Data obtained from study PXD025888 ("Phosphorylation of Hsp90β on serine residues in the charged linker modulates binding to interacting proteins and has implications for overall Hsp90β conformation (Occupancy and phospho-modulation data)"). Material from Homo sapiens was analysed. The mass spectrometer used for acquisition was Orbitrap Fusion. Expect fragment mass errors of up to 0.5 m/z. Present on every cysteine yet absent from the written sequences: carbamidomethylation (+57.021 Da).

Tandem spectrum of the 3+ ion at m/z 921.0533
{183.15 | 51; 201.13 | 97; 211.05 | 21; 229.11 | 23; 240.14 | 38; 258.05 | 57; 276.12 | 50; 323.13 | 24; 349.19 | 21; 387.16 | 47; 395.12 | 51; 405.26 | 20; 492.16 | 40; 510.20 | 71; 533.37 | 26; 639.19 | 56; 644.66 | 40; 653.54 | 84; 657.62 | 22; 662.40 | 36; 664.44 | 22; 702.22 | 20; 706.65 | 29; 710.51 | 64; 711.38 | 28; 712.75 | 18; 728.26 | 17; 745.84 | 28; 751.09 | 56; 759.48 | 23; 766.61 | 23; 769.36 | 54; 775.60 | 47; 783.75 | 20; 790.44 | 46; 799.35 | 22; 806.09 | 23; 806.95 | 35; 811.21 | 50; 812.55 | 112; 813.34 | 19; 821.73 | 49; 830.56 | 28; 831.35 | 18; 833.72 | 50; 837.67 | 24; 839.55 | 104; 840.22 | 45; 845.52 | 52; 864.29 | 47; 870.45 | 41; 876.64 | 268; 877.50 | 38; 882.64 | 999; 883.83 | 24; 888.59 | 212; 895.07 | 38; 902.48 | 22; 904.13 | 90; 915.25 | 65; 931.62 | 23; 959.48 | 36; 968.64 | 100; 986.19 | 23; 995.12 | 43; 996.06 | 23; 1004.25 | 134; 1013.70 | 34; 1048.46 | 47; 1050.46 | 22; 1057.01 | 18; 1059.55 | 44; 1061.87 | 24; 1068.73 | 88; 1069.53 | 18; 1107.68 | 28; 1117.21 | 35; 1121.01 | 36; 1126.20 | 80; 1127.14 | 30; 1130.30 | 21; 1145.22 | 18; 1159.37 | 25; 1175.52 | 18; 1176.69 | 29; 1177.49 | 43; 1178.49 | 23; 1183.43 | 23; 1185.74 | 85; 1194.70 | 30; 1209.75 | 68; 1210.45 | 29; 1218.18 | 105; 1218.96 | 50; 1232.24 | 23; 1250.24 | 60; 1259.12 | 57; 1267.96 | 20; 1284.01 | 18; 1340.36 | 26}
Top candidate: EVS[+79.9663]DDEAEEKEDKEEEKEKEEK
Match confidence: 99%
Formula: C108H174N27O55P
Mass error: -0.2 ppm
Protein: Heat shock protein HSP 90-alpha (HSP90AA1, P07900)
Location: 229-250
Taxon: Homo sapiens
Measured neutral mass: 2760.138 Da
Residues whose order the peaks leave open: E1-V2, S3-D4, K10-D12, E21-K22
Peak annotations:
mz,ion
201.13,a2
229.11,b2
276.12,y2
405.26,y3
533.37,y4
653.54,y10^2+
728.26,b7-98
790.44,y6
812.55,y20-98^3+
839.55,y13^2+
888.59,parent-98^3+
904.13,y14^2+
968.64,y15^2+
1004.25,y16^2+
1048.46,y8
1050.46,b17^2+
1068.73,y17^2+
1126.20,y18^2+
1177.49,y9
1178.49,y9 isotope
1194.70,b20-98^2+
1218.18,y20-98^2+
1259.12,b21-98^2+